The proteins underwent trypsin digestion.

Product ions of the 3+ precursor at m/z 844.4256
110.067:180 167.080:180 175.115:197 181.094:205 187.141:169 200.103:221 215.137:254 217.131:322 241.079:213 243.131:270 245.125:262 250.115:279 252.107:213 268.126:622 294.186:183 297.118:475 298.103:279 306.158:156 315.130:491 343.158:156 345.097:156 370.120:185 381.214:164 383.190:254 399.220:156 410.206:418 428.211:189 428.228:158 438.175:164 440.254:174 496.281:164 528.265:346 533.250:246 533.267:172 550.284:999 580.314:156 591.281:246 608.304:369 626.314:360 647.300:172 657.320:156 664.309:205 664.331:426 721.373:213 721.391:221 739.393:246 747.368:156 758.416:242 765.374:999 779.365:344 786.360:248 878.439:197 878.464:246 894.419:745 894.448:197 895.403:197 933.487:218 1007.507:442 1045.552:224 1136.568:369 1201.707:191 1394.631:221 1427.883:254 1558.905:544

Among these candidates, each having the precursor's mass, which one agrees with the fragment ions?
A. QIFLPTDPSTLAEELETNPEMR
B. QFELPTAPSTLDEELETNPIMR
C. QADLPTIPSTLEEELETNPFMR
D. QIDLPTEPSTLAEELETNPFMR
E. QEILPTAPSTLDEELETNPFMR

The answer is C, QADLPTIPSTLEEELETNPFMR. Matched b and y ion counts: 2 for A, 3 for B, 14 for C, 9 for D and 8 for E.

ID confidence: confident, 99%
Annotation: {"y_1": 175.12, "y_2": 306.16, "y_4": 550.28, "y_5": 664.33, "y_6": 765.37, "y_6²⁺": 383.19, "y_7": 894.42, "y_8": 1007.51, "y_11": 1394.63, "b_2": 200.10, "b_3": 315.13, "b_4": 428.21, "b_6": 626.31, "b_7": 739.39, "y_4-NH3": 533.25, "y_5-NH3": 647.30, "y_6-H2O": 747.37, "b_3-H2O": 297.12, "b_3-NH3": 298.10, "b_4-H2O": 410.21, "b_6-H2O": 608.30, "b_7-H2O": 721.39, "internal TI": 215.14, "internal PTIPS": 496.28, "internal PSTLE": 528.27}